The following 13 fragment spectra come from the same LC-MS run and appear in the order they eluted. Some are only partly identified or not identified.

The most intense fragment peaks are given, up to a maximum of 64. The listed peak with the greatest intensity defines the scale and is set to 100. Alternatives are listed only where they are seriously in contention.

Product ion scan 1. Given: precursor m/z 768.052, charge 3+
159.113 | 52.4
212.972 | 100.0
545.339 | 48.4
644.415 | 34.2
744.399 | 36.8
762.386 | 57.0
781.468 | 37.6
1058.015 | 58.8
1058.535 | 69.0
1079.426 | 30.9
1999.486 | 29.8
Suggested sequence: SVGC(+71.04)DRPINYNTEHVGTVLR picked at isotope +1 (60%)
Peak labels: a2+ = 159.11; y5+ = 545.34; y6+ = 644.42; y7+ = 781.47; y18++ = 1058.02

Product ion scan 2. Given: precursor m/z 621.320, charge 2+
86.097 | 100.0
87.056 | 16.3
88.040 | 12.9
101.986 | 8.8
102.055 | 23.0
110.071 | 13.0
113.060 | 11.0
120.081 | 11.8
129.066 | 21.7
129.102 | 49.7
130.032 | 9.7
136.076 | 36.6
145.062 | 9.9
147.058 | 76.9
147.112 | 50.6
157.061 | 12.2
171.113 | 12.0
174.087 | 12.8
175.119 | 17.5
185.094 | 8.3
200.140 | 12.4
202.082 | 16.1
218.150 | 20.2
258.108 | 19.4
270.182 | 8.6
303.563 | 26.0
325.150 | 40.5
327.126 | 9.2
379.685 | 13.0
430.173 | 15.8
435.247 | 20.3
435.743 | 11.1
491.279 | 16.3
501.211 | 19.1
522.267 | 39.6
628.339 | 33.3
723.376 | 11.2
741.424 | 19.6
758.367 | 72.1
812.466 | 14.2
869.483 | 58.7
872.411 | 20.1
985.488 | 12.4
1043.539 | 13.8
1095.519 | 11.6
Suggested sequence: (+27.99)-GLC(+71.04)GAIHSSVAK (85%)
Modifications: formylation on the N-terminus and propionamide on C3
Protein's organism: Bos taurus
Residues the ladder does not order: G1-L2, S8-V10
Peak labels: imm(L/I) = 86.10; imm(H) = 110.07; internal GA = 129.07; y1-H2O+ = 129.10; y1+ = 147.11; a2+ = 171.11; y2-H2O+ = 200.14; y2+ = 218.15; b4+ = 430.17; y9++ = 435.25; y5+ = 491.28; b5+ = 501.21; y10++ = 522.27; y6+ = 628.34; y7+ = 741.42; y8+ = 812.47; y9+ = 869.48; y10+ = 1043.54; b11+ = 1095.52

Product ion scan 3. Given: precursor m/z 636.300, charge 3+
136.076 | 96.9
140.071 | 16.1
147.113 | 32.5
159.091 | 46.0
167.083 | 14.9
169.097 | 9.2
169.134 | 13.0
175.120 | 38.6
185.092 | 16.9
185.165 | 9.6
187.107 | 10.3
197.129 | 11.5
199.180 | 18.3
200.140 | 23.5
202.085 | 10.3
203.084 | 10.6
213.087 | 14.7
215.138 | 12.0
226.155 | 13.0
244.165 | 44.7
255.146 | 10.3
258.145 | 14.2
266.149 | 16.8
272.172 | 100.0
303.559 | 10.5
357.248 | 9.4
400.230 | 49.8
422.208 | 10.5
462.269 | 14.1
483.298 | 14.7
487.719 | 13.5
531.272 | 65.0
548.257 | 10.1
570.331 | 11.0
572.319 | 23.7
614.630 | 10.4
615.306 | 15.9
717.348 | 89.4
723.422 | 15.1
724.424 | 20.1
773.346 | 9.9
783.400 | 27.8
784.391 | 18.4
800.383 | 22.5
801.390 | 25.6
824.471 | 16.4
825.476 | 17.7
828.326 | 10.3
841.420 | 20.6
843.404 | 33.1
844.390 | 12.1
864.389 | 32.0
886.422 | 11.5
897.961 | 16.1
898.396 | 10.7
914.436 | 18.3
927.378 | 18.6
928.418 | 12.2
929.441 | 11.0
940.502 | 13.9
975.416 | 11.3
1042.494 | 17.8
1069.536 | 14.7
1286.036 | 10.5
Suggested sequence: KAPSVMNGGAQM(+15.99)WMQPR picked at isotope +2 (65%) or KAPSVM(+15.99)NGGAQ(+0.98)MWMQPR picked at isotope +1 (10%) or KAPSVM(+15.99)NGGAQMWMQPR picked at isotope +2 (10%) or KAPSVM(+15.99)N(+0.98)GGAQMWMQPR picked at isotope +1 (5%)
Protein's organism: Bos taurus
Peak labels (top candidate): imm(W) = 159.09; y1+ = 175.12; b2+ = 200.14; y2-NH3+ = 255.15; y2+ = 272.17; y3+ = 400.23; b5+ = 483.30; y4+ = 531.27; y5+ = 717.35; y15-H2O++ = 844.39; y6+ = 864.39; y7-NH3+ = 975.42

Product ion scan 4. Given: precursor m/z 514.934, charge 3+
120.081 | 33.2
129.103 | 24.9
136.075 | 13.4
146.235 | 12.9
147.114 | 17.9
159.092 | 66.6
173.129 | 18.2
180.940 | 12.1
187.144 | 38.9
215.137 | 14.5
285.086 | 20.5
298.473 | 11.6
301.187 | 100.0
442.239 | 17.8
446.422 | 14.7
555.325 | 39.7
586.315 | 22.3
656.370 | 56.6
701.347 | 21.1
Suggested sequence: RPTSITWDGLDPGK (99%)
Modifications: none
Protein's organism: Bos taurus
Specificity: one end was not made by the enzyme
Residues the ladder does not order: R1-S4, G9-D11, P12-G13
Peak labels: y1-H2O+ = 129.10; y1+ = 147.11; imm(W) = 159.09; internal IT-CO = 187.14; internal IT = 215.14; y3+ = 301.19; b4+ = 442.24; b5+ = 555.33; y6+ = 586.32; b6+ = 656.37; y7+ = 701.35

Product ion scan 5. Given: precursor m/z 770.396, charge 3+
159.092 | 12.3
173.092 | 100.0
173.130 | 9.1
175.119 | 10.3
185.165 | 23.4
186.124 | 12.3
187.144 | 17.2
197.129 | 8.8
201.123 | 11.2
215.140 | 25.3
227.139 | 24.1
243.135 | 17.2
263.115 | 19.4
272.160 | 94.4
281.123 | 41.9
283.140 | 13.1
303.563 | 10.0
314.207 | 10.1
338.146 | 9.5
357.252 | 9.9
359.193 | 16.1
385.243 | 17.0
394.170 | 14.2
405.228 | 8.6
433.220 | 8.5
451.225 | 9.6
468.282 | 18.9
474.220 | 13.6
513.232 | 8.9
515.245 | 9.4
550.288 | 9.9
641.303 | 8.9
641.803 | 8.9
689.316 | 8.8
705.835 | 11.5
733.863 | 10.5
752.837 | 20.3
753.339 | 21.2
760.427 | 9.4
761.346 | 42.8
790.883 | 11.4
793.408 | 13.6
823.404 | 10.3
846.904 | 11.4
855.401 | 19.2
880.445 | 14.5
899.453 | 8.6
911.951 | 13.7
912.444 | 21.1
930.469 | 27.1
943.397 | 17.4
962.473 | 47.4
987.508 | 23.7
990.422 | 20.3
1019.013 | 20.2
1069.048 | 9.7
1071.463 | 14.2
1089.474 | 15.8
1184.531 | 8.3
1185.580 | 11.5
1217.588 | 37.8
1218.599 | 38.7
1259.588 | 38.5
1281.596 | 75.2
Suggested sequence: TAVITIENGKPIQFNEQM(+15.99)MK picked at isotope +1 (55%) or TAVITIENGKPIQFNEQMM(+15.99)K picked at isotope +1 (40%)
Protein's organism: Bos taurus
Peak labels (top candidate): b2+ = 173.09; b3+ = 272.16; internal VIT = 314.21; a4+ = 357.25; b4+ = 385.24; b5-H2O+ = 468.28; y10++ = 641.30; y10++ isotope = 641.80; y12++ = 733.86; y13++ = 790.88; y14-CH4SO++ = 823.40; y14-NH3++ = 846.90; y14++ = 855.40; y15++ = 911.95; y16-CH4SO++ = 930.47; y7+ = 943.40; y16++ = 962.47; y17++ = 1019.01; y8+ = 1071.46; y9+ = 1184.53; y10+ = 1281.60

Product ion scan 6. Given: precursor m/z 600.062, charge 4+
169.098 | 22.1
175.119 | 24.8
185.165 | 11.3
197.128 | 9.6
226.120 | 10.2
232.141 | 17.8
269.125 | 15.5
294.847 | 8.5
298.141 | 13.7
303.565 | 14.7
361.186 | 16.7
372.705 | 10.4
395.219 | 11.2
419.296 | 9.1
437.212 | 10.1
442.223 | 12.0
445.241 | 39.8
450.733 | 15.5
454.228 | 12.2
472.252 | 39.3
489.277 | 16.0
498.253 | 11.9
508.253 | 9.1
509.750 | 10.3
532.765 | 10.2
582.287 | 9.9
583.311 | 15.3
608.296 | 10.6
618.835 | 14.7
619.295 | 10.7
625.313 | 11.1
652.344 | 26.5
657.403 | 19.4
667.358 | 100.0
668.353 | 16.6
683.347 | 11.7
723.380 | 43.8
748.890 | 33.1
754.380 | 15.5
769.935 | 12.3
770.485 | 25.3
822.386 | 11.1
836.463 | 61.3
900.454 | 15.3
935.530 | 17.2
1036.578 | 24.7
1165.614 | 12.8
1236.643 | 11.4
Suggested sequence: LKDPGNFQYPAETVLAYKEGR picked at isotope +1 (99%)
Modifications: none
Protein's organism: Bos taurus
Residues the ladder does not order: L1-Q8
Peak labels: internal PA = 169.10; y1+ = 175.12; y2+ = 232.14; internal PGN = 269.13; internal PAE = 298.14; y3+ = 361.19; b8-NH3++ = 442.22; y12+++ = 445.24; b8++ = 450.73; y4-NH3+ = 472.25; y4+ = 489.28; internal PAETV = 498.25; y10++ = 583.31; b6-NH3+ = 608.30; y11++ = 618.84; y5+ = 652.34; y12++ = 667.36; y6+ = 723.38; y13++ = 748.89; b7-H2O+ = 754.38; y7+ = 836.46; b8+ = 900.45; y8+ = 935.53; y9+ = 1036.58; y10+ = 1165.61; y11+ = 1236.64

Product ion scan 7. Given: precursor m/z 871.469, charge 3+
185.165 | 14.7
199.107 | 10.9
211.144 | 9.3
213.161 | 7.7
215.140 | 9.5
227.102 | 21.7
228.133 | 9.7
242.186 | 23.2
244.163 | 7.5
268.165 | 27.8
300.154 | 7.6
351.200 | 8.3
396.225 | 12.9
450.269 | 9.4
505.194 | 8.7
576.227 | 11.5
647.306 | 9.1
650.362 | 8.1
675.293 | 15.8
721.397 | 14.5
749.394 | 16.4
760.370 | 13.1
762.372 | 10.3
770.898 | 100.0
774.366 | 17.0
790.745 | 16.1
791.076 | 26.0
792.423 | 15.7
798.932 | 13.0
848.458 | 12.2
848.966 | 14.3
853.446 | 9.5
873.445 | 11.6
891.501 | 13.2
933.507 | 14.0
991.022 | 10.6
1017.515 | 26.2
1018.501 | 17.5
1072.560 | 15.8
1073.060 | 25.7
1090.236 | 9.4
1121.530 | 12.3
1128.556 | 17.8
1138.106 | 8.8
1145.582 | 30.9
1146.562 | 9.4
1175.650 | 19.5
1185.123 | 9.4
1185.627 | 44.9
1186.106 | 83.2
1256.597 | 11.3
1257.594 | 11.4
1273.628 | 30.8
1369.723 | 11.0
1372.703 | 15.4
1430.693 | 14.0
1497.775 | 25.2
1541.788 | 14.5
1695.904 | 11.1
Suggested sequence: LKPEYDAVVVGAGHNGLVAAAYLQR picked at isotope +1 (99%)
Modifications: none
Protein's organism: Bos taurus
Residues the ladder does not order: L1-K2, P3-E4, A7-V8, G11-A12, G13-H14, N15-L17, A21-R25
Peak labels: internal VGA = 228.13; b2+ = 242.19; b4-H2O+ = 450.27; internal PEYDA = 576.23; y5+ = 650.36; internal PEYDAV = 675.29; y6+ = 721.40; y15++ = 749.39; y23+++ = 790.75; y23+++ isotope = 791.08; y7+ = 792.42; y16++ = 798.93; y17++ = 848.46; y17++ isotope = 848.97; y8+ = 891.50; y19++ = 933.51; y20++ = 991.02; y21++ = 1072.56; y21++ isotope = 1073.06; y22-NH3++ = 1128.56; y11+ = 1175.65; y23++ = 1185.63; y13+ = 1369.72; y15+ = 1497.78; y17+ = 1695.90

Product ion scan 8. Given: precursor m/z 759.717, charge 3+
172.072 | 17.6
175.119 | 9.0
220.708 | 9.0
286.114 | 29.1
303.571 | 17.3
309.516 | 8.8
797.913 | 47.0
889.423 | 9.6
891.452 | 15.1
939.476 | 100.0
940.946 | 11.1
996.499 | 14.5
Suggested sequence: NGNLPWPPLRNEFQYFQR picked at isotope +1 (85%)
Modifications: none
Protein's organism: Bos taurus
Residues the ladder does not order: N1-G2, P5-W6, P7-Q17
Peak labels: b2+ = 172.07; y1+ = 175.12; b3+ = 286.11; y12++ = 797.91; y14++ = 939.48

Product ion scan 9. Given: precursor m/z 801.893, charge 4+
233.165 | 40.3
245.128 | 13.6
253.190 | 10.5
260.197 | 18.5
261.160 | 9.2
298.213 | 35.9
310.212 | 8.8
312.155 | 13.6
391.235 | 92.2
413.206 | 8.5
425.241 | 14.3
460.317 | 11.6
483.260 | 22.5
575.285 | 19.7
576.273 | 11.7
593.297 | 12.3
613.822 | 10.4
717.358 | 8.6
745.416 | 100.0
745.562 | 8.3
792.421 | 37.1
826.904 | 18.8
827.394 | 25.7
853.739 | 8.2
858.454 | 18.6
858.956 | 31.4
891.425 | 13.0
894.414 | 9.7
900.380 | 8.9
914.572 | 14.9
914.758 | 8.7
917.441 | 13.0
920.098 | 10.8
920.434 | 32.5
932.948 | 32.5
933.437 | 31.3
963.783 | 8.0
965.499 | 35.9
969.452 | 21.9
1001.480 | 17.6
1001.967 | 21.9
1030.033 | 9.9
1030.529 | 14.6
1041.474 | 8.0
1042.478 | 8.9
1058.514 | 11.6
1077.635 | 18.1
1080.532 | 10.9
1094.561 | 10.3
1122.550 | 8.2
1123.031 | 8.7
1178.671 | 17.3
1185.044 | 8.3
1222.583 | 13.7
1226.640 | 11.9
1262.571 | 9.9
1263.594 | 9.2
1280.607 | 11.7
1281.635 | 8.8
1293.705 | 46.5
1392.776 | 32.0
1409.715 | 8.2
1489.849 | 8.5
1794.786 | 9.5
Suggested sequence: ALLFSNNAQELHPDPFQ(+0.98)AEDPFKSDPFK picked at isotope +1 (55%) or ALLFSNNAQELHPDPFQAEDPFKSDPFK picked at isotope +2 (25%)
Peak labels (top candidate): b3+ = 298.21; y3+ = 391.24; y8++ = 483.26; y5-H2O+ = 575.29; y5-NH3+ = 576.27; y5+ = 593.30; y14++ = 827.39; y23+++ = 891.43; y24+++ = 920.43; y16++ = 933.44; y8+ = 965.50; y25+++ = 969.45; y17++ = 1001.97; y18++ = 1058.51; y9+ = 1080.53; y19++ = 1123.03; y21++ = 1222.58; y11-NH3+ = 1263.59; y11+ = 1280.61

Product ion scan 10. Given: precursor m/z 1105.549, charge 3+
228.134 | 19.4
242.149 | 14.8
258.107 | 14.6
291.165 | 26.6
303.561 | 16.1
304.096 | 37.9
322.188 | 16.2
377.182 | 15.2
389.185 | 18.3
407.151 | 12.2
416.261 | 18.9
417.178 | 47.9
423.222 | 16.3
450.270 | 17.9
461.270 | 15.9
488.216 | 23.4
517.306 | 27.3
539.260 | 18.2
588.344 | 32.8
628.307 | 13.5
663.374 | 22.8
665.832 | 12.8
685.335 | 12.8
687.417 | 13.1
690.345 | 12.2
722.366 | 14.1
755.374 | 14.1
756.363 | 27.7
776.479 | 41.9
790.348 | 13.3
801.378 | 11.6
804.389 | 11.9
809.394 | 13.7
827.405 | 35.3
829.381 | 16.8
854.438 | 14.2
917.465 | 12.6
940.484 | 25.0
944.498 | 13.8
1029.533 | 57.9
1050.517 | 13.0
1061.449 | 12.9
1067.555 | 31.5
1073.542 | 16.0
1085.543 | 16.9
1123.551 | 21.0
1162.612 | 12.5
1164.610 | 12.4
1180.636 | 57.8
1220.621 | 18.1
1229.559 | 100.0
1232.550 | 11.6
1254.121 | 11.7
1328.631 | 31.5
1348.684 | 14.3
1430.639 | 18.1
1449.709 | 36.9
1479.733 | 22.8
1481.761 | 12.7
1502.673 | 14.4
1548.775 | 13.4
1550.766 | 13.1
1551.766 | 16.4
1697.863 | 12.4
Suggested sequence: LASTESILQ(+0.98)EATSSM(+15.99)SLVTQFEQEVATLQR (45%) or LASTESILQEATSSM(+15.99)SLVTQFEQEVATLQR picked at isotope +1 (45%)
Protein's organism: Bos taurus
Peak labels (top candidate): y3+ = 416.26; y4+ = 517.31; y5+ = 588.34; y11-H2O++ = 665.83; y6+ = 687.42; b9+ = 944.50; b10+ = 1073.54; y10+ = 1220.62; y11+ = 1348.68; y12+ = 1449.71; y13+ = 1548.78

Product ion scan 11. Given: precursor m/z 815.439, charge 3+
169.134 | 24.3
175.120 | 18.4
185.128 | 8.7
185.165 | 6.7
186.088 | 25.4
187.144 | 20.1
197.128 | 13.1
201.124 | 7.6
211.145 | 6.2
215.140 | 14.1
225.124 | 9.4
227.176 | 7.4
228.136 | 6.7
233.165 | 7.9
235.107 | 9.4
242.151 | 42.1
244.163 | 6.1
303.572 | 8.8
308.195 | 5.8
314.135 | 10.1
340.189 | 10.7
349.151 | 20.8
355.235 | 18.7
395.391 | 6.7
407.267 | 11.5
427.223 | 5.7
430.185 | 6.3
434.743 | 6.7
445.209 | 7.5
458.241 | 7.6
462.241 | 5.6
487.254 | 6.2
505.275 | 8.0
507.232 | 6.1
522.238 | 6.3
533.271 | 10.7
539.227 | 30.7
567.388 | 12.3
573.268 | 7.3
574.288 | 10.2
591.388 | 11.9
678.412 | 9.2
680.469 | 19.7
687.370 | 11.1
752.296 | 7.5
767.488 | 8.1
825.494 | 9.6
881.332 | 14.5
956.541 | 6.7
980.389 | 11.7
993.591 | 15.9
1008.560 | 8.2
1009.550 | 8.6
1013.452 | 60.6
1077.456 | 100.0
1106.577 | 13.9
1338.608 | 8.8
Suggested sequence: LQIVLISPELFIPVEDDAM(+15.99)ER picked at isotope +1 (90%)
Modifications: oxidation on M19
Protein's organism: Bos taurus
Residues the ladder does not order: L1-Q2, V4-L5, P8-E9, L10-I12, A18-E20
Peak labels: y1+ = 175.12; b2-NH3+ = 225.12; b2+ = 242.15; internal SPE = 314.14; internal PEL = 340.19; b3+ = 355.24; internal ISPE = 427.22; internal PELF = 487.25; y9-CH4SO++ = 507.23; y4+ = 522.24; y9++ = 539.23; b5+ = 567.39; y5-CH4SO+ = 573.27; b6+ = 680.47; y6+ = 752.30; b7+ = 767.49; y7+ = 881.33; y8+ = 980.39; b9+ = 993.59; y9-CH4SO+ = 1013.45; y9+ = 1077.46

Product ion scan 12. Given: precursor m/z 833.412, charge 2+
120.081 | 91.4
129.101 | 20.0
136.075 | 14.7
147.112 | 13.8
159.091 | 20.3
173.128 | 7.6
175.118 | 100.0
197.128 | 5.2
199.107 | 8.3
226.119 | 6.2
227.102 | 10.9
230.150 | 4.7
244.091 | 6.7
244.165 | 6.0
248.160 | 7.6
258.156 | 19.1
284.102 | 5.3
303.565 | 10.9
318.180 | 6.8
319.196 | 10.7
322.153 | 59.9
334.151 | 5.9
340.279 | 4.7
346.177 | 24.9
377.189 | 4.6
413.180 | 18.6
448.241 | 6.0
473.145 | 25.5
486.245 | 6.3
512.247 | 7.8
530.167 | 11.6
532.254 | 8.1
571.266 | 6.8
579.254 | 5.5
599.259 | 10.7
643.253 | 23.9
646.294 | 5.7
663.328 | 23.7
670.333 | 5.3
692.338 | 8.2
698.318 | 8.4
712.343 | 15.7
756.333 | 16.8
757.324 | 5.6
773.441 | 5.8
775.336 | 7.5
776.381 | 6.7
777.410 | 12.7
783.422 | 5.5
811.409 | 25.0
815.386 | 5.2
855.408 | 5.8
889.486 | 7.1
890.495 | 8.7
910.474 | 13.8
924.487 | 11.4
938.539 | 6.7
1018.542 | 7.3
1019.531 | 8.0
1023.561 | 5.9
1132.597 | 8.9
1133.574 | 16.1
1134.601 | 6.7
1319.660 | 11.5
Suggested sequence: VPEWWLVILGC(+47.98)M(+15.99)R (90%)
Modifications: trioxidation on C11 and oxidation on M12
Residues the ladder does not order: V1-P2, E3-W4
Peak labels: imm(W) = 159.09; y1+ = 175.12; b2+ = 197.13; y2-CH4SO+ = 258.16; y2+ = 322.15; internal PEW = 413.18; y3+ = 473.15; internal WWL = 486.25; b4+ = 512.25; y4+ = 530.17; y5-CH4SO+ = 579.25; internal PEWW = 599.26; y5+ = 643.25; a5+ = 670.33; y6-CH4SO+ = 692.34; b5+ = 698.32; internal PEWWL = 712.34; y6+ = 756.33; b6+ = 811.41; y7+ = 855.41; b7+ = 910.47; b8+ = 1023.56

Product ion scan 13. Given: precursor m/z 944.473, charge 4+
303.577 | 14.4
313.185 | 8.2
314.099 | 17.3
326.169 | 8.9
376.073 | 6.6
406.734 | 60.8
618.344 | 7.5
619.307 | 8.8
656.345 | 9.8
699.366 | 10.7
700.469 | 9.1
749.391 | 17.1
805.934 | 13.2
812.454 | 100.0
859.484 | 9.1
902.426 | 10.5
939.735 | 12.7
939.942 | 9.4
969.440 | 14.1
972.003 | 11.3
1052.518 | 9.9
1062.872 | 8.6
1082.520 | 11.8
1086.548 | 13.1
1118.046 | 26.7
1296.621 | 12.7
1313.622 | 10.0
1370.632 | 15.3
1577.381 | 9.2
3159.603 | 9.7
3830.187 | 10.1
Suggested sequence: DSEPDLAQLLVDQIYENAM(+15.99)ITAGLIDDPRPMVGR picked at isotope +3 (60%)
Peak labels: internal LAQ = 313.19; b3-H2O+ = 314.10; internal PDL = 326.17; y7++ = 406.73; y14++ = 749.39; y15++ = 805.93; y7+ = 812.45; b9+ = 969.44; y18++ = 972.00; b10+ = 1082.52; y20++ = 1118.05; b12+ = 1296.62

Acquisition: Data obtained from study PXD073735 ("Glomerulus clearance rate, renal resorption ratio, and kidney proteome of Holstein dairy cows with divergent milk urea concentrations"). The biological source of the sample is Bos taurus. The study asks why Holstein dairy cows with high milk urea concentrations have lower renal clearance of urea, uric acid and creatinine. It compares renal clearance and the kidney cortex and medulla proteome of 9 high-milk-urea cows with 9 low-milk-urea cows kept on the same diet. Sample conditions: strain: German Holstein; material: kidney cortex and medulla; medium: total mixed ration, 15% crude protein. Peptides were produced with trypsin as the protease. Spectra from Q Exactive HF.